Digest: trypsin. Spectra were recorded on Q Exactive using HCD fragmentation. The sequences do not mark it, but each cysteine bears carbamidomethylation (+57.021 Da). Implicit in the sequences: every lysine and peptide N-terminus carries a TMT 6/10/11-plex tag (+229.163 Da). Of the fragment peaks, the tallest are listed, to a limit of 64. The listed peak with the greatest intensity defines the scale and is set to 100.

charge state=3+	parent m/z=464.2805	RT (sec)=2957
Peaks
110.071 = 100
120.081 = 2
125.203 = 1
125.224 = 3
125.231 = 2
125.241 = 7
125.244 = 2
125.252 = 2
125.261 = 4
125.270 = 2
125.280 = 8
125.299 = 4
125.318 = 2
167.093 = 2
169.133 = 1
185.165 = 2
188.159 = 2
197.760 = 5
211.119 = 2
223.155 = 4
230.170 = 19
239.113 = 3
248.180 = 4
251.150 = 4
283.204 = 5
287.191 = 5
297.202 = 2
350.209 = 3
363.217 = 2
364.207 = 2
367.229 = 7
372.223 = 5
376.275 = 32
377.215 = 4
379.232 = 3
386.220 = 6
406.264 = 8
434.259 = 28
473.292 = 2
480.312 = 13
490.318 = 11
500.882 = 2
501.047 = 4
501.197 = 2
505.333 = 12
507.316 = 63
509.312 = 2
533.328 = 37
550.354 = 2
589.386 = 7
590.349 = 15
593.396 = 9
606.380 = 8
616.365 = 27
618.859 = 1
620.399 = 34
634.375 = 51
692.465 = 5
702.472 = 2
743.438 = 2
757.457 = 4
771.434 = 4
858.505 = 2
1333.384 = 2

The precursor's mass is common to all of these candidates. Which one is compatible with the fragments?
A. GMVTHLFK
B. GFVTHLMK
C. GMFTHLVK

B, peptide GFVTHLMK. In terms of matched b and y ions, the counts are 2 for A, 12 for B and 2 for C.

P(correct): 99%
Explained peaks:
* 110.071 = H immonium
* 120.081 = F immonium
* 211.119 = internal-TH-CO
* 223.155 = internal-HL-CO
* 230.170 = tag ion
* 239.113 = internal-TH
* 251.150 = internal-HL
* 287.191 = b1
* 376.275 = y1
* 377.215 = b5-H2O 2+
* 379.232 = y4 2+
* 386.220 = b5 2+
* 406.264 = a2
* 434.259 = b2
* 505.333 = a3
* 507.316 = y2
* 533.328 = b3
* 606.380 = a4
* 616.365 = b4-H2O
* 620.399 = y3
* 634.375 = b4
* 743.438 = a5
* 757.457 = y4
* 771.434 = b5
* 858.505 = y5